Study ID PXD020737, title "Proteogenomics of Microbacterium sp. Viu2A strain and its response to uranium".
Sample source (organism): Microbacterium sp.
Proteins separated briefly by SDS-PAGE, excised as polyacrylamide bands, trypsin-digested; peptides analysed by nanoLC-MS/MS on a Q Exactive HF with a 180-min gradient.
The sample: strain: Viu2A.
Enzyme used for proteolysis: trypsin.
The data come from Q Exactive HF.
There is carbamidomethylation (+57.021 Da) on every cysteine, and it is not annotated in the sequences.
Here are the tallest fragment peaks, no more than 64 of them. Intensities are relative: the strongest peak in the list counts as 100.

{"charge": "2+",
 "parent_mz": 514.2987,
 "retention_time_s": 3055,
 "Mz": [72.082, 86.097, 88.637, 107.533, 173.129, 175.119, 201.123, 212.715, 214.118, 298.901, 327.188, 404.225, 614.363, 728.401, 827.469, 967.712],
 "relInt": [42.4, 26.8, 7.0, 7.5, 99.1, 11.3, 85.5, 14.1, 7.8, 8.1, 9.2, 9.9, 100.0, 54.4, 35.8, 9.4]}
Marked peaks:
y1 +R	175.119
y3 +TQ	404.225
y5 +PI	614.363
y6 +N	728.401
y7 +V	827.469
b2 +SL	201.123
a2	173.129
internal VN	214.118
immonium V	72.082
immonium L/I	86.097
Assignment: SLVNPITQR
Confidence: high
Modified residues: none
Formula: C44H78N14O14
Mass error: +0.6 ppm
Order not shown by the fragments: S1-L2, P5-I6, T7-Q8